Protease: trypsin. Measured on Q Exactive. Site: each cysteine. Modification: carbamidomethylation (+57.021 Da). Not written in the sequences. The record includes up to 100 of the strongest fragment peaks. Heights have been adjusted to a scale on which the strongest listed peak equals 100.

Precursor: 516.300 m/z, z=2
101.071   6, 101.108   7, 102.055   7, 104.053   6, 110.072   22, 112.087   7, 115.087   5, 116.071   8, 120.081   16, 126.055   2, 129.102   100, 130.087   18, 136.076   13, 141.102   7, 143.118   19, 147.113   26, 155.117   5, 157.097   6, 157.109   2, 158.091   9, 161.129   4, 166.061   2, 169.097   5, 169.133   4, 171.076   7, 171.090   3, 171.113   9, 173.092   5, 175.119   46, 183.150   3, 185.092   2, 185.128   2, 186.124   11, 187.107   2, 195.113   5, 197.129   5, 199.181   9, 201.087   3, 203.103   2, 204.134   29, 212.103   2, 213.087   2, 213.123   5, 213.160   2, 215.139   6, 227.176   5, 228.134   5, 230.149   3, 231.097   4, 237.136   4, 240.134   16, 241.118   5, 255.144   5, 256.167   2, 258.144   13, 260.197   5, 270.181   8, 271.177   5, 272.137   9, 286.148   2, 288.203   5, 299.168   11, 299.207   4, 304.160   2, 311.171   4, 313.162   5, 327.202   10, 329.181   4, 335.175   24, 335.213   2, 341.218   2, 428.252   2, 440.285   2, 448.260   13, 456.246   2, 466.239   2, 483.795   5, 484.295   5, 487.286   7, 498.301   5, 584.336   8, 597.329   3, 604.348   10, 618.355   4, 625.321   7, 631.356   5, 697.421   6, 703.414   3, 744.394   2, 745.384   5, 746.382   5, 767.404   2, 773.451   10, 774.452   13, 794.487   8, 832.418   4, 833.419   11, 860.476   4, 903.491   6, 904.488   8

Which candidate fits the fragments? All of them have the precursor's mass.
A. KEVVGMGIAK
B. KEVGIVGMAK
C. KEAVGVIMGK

C

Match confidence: 99%
Peak assignments:
147.113: y1
204.134: y2
335.175: y3
448.260: y4
604.348: y6
703.414: y7
774.452: y8
903.491: y9
258.144: b2
329.181: b3
428.252: b4
584.336: b6
697.421: b7
129.102: y1-H2O
130.087: y1-NH3
186.124: y2-H2O
187.107: y2-NH3
240.134: b2-H2O
241.118: b2-NH3
311.171: b3-H2O
101.108: a1
230.149: a2
228.134: int. AVG
256.167: int. VGV
270.181: int. GVI
327.202: int. AVGV
102.055: immonium E
104.053: immonium M